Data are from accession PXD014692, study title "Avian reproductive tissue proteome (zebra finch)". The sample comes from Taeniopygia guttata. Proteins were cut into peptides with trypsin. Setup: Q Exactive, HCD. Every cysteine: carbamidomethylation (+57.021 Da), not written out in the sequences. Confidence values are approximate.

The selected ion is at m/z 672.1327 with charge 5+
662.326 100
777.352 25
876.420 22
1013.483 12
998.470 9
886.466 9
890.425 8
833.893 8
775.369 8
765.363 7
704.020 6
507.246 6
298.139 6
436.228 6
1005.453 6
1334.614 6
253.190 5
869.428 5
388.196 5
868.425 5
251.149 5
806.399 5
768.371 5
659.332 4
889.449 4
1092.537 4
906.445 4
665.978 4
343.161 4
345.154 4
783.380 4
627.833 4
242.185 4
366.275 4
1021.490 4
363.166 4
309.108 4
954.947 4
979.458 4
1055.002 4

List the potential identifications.
NLDSIKNTFSQLSELHCDKLHVDPENFR, probability 0.99

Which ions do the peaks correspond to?
y3 +NFR	436.23
y5 +PE	662.33
y6 +D	777.35
y7 +V	876.42
y8 +H	1013.48
y8(2+)	507.25
y10(2+) +KL	627.83
y12(2+) +CD	765.36
y13(2+) +H	833.89
y14(2+) +L	890.43
y15(2+) +E	954.95
y16(2+) +S	998.47
y16(3+)	665.98
y17(2+) +L	1055.00
y19(3+) +SQ	775.37
b3 +NLD	343.16
b8	886.47
y22-H2O(2+)	1334.61
b8-NH3	869.43
int(IK)	242.19
int(LH)	251.15
int(NTF-H2O)	345.15
int(NTF)	363.17